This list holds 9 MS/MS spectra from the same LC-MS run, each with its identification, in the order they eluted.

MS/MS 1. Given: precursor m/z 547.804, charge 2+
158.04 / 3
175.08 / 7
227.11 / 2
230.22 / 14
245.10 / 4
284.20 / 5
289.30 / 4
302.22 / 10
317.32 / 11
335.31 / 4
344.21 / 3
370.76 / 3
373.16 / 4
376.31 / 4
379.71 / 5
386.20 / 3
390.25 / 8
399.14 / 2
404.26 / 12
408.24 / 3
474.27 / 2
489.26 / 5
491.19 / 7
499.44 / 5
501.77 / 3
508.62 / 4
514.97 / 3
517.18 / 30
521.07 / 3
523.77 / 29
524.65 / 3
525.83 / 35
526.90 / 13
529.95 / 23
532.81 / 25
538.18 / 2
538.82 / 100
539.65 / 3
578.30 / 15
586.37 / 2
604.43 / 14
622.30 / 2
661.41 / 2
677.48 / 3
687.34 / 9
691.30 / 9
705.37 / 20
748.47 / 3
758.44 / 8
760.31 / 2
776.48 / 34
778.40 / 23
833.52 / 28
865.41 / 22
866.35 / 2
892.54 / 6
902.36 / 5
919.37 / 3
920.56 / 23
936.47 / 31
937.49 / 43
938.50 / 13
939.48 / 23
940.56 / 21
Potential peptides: {"(+229.16)-SSISTAGSR": "secure"}
Marked peaks: 538.82 [precursor-H2O++]; 776.48 [b6]; 517.18 [b3]; 833.52 [b7]; 778.40 [y8]; 920.56 [b8]; 705.37 [b5]; 578.30 [y6]; 604.43 [b4]; 404.26 [b2]; 317.32 [b1]; 302.22 [y3-NH3]; 687.34 [b5-H2O]; 691.30 [y7]; 758.44 [b6-H2O]; 390.25 [y4]; 175.08 [y1]; 892.54 [a8]; 489.26 [a3]; 499.44 [b3-H2O]; 373.16 [y4-NH3]; 245.10 [y2-NH3]; 376.31 [a2]; 289.30 [a1]; 158.04 [y1-NH3]; 748.47 [a6]; 386.20 [b2-H2O]; 677.48 [a5]; 586.37 [b4-H2O]; 474.27 [y5-NH3]

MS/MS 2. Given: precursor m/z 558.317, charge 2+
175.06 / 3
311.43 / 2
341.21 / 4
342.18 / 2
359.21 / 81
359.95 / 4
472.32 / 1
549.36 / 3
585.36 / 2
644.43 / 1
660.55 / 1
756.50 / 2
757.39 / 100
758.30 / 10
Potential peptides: {"(+229.16)-EILGDPSR": "secure"}
Marked peaks: 757.39 [y7]; 359.21 [y3 or b1]; 758.30 [y7 isotope]; 341.21 [y3-H2O]; 175.06 [y1]; 549.36 [precursor-H2O++]; 585.36 [b3]; 472.32 [b2]

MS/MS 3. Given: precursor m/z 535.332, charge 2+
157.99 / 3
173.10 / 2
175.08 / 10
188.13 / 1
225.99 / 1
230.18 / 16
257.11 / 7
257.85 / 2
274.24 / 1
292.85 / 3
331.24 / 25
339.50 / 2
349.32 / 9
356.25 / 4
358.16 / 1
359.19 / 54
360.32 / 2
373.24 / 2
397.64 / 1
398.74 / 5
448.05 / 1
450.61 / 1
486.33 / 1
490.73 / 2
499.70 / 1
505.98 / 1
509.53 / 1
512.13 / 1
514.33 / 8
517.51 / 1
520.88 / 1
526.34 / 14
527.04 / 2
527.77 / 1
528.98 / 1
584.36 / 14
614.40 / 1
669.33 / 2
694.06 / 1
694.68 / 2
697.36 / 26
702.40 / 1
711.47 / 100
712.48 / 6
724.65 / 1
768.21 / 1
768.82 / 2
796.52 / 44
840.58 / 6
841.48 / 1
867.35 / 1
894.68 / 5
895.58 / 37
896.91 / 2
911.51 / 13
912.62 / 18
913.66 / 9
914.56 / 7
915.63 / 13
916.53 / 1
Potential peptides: {"(+229.16)-EPQLVVR": "secure"}
Marked peaks: 711.47 [y6]; 359.19 [b1]; 796.52 [b5]; 895.58 [b6]; 697.36 [b4]; 331.24 [a1]; 584.36 [b3]; 526.34 [precursor-H2O++]; 175.08 [y1]; 257.11 [y2-NH3]; 712.48 [y6 isotope]; 360.32 [b1 isotope]

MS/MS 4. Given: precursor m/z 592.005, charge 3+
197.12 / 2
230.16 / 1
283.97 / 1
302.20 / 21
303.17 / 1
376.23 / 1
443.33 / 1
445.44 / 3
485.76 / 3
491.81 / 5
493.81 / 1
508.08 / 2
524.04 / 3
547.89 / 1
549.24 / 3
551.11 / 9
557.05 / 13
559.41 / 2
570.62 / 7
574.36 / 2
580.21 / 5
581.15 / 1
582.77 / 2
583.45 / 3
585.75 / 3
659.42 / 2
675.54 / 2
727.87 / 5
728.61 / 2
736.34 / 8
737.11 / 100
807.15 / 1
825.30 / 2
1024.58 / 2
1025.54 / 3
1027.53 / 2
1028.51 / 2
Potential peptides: {"(+229.16)-IIENGETEK(+229.16)PVS": "probable"}
Marked peaks: 737.11 [b9++]; 302.20 [y3]; 727.87 [b9-H2O++]; 549.24 [b8-H2O++]; 445.44 [y6++]; 659.42 [y4]

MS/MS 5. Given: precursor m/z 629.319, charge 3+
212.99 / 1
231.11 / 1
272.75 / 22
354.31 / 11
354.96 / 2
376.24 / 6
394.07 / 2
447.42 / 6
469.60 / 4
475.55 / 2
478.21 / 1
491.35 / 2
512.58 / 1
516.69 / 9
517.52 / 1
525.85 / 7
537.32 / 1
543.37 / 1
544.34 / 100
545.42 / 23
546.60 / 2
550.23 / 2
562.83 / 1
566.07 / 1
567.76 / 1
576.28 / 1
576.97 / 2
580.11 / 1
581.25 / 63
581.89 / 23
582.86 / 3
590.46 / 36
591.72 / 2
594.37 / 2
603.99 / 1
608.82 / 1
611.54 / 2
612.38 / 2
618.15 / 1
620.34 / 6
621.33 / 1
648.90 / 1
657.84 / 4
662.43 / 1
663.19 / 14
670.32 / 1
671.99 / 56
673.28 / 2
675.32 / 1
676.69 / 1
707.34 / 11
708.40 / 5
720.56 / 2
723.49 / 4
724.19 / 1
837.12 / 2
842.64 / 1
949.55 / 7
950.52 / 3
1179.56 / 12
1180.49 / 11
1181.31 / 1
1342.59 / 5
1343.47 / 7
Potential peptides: {"(+229.16)-AFDC(+57.02)PETEYPAK(+229.16)": "secure"}
Marked peaks: 544.34 [y3]; 581.25 [b8-H2O++]; 671.99 [b9++]; 590.46 [b8++]; 545.42 [y3 isotope]; 272.75 [y3++]; 1179.56 [b8]; 354.31 [y4++]; 707.34 [y4]; 1180.49 [b8 isotope]; 516.69 [b7-H2O++]; 525.85 [b7++]; 949.55 [b6]; 376.24 [y1]; 447.42 [y2]; 1342.59 [b9]; 708.40 [y4 isotope]; 723.49 [b4]; 469.60 [y6++]; 950.52 [b6 isotope]; 475.55 [b6++]

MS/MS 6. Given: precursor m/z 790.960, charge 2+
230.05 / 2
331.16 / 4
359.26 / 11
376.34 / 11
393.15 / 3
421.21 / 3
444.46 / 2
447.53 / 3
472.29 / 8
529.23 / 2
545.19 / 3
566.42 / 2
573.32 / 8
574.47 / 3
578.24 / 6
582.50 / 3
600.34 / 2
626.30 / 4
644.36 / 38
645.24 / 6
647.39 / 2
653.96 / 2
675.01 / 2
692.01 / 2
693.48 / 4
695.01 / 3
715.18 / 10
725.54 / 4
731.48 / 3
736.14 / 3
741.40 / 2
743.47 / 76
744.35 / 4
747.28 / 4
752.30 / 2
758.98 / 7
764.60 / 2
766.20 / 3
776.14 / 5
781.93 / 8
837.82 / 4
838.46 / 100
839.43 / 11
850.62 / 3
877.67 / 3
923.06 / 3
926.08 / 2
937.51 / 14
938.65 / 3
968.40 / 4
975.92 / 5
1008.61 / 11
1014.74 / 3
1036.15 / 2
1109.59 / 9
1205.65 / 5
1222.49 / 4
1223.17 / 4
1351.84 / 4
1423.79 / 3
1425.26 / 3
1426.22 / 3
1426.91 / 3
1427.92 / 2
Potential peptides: {"(+229.16)-ELTAVPYMAK(+229.16)": "secure"}
Marked peaks: 838.46 [y5]; 743.47 [b5]; 644.36 [b4]; 937.51 [y6]; 839.43 [y5 isotope]; 376.34 [y1]; 359.26 [b1 or y1-NH3]; 1008.61 [y7]; 1109.59 [y8]; 472.29 [b2]; 573.32 [b3]; 781.93 [precursor-H2O++]; 578.24 [y3]; 645.24 [b4 isotope]; 744.35 [b5 isotope]; 331.16 [a1]; 626.30 [b4-H2O]; 725.54 [b5-H2O]; 574.47 [b3 isotope]; 938.65 [y6 isotope]; 741.40 [y4]

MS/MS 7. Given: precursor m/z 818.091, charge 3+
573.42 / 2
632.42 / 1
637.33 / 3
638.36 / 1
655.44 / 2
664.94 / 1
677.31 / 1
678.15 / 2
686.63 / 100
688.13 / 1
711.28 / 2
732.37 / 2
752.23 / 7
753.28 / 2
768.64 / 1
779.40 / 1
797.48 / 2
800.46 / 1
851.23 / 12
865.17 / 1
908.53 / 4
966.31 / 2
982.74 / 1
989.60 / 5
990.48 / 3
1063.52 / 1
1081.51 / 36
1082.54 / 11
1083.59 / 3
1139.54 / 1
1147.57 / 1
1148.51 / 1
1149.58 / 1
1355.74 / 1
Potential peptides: {"(+229.16)-YEDDITDPERPLSFGVTLR": "secure"}
Marked peaks: 686.63 [y12++]; 1081.51 [b7]; 851.23 [y15++]; 1082.54 [b7 isotope]; 752.23 [b4]; 989.60 [y9]; 908.53 [y16++]; 990.48 [y9 isotope]; 637.33 [b3]; 573.42 [y10++]; 732.37 [b10++]; 753.28 [b4 isotope]; 638.36 [b3 isotope]

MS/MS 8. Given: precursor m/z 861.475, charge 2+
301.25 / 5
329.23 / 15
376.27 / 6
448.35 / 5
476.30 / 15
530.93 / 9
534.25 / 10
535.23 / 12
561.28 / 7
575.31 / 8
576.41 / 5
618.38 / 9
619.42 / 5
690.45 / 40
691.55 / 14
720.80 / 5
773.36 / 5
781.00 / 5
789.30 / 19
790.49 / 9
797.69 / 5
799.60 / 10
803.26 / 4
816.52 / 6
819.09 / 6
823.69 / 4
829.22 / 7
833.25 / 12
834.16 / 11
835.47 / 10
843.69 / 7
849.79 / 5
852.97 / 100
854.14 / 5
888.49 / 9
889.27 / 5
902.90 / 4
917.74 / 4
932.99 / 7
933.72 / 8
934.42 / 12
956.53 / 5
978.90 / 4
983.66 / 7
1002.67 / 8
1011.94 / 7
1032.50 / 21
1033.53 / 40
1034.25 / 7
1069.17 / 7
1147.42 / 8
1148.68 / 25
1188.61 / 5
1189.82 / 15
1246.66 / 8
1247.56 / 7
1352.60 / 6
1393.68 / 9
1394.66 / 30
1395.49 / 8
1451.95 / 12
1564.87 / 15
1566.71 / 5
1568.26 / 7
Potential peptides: {"(+229.16)-VFVDVVNGEYVPR": "secure"}
Marked peaks: 690.45 [b4]; 1032.50 [y9]; 789.30 [b5]; 476.30 [b2]; 329.23 [b1]; 691.55 [b4 isotope]; 534.25 [y4]; 1393.68 [y12]; 888.49 [b6]; 790.49 [b5 isotope]; 1246.66 [y11]; 1002.67 [b7]; 575.31 [b3]; 1147.42 [y10]; 1247.56 [y11 isotope]; 301.25 [a1]; 1188.61 [b9]; 448.35 [a2]

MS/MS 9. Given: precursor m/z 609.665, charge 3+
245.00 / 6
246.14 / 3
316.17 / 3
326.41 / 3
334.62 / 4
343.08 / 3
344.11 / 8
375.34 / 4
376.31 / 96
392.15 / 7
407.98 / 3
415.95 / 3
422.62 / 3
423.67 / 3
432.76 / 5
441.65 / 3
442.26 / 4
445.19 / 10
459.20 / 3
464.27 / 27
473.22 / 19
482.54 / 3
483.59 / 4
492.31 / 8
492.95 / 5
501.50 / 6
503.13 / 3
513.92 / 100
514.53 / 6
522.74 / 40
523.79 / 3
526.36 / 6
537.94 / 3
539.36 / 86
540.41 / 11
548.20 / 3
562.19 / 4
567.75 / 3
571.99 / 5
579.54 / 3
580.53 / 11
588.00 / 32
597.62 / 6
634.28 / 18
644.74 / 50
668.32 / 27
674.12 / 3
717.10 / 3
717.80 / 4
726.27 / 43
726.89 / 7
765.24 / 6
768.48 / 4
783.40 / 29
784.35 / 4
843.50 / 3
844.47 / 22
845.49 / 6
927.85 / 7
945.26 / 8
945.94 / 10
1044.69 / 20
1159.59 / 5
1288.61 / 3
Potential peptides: {"(+229.16)-IC(+57.02)MPLTVDEYK(+229.16)": "secure"}
Marked peaks: 513.92 [b7-H2O++]; 376.31 [y1]; 539.36 [y2]; 644.74 [b9++]; 726.27 [b10++]; 522.74 [b7++]; 783.40 [y4]; 668.32 [y3]; 464.27 [b6-H2O++]; 844.47 [b5]; 1044.69 [b7]; 473.22 [b6++]; 634.28 [b3]; 580.53 [b8++]; 540.41 [y2 isotope]; 492.31 [y6++]; 845.49 [b5 isotope]; 432.76 [y5-H2O++]; 1159.59 [b8]; 784.35 [y4 isotope]; 1288.61 [b9]; 441.65 [y5++]

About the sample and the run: Organisms in this study: Homo sapiens and Mus musculus. The study asks how the CTLH (GID) ubiquitin ligase complex, directed by YPEL5, eliminates RNA-regulatory proteins during late erythropoiesis. These runs are the 12 basic reversed-phase fractions of one TMT-multiplexed proteomics experiment on sorted blood reticulocytes, apparently comparing mice deficient in UBE2H or MAEA (CTLH pathway components) with controls. Conditions of this sample: material: sorted blood reticulocytes; method: TMT multiplexed, SPS-MS3 with FAIMS; fraction: BPRP fraction 11. Peptides were generated by digestion with trypsin. Fragmentation: CID. Fragment tolerance: 0.5 m/z.